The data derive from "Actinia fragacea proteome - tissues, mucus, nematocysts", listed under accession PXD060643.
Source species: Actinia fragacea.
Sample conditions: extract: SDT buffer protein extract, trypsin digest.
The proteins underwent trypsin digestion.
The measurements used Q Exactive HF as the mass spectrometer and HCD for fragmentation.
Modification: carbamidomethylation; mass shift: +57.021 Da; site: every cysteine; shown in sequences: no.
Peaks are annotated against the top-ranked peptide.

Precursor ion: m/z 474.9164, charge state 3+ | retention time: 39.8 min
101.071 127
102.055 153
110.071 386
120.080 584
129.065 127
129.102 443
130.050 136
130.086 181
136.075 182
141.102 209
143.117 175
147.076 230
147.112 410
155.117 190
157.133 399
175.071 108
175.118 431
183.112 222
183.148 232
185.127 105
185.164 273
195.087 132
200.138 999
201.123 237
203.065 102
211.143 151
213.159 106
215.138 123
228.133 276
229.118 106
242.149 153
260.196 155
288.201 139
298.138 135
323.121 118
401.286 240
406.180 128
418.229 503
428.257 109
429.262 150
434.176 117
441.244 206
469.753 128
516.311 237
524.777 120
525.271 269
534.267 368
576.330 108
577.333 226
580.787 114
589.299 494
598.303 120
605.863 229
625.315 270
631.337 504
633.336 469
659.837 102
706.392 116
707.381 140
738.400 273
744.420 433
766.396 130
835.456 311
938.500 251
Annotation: {"175.118": "y_1", "288.201": "y_2", "401.286": "y_3", "516.311": "y_4", "631.337": "y_5", "744.420": "y_6", "441.244": "y_7++", "938.500": "y_8", "469.753": "y_8++", "598.303": "y_10++", "228.133": "b_2", "524.777": "y_9-H2O++", "525.271": "y_9-NH3++", "589.299": "y_10-H2O++", "200.138": "a_2", "101.071": "imm(Q)", "102.055": "imm(E)", "110.071": "imm(H)"}
Assignment: NIEQGHLDDILR 0.99
Monoisotopic mass: 1421.7263 Da | Share of listed intensity explained: 37% | Bonds covered: 9 of 11 | Order not fixed by the main ion series: N1-I2, E3-Q4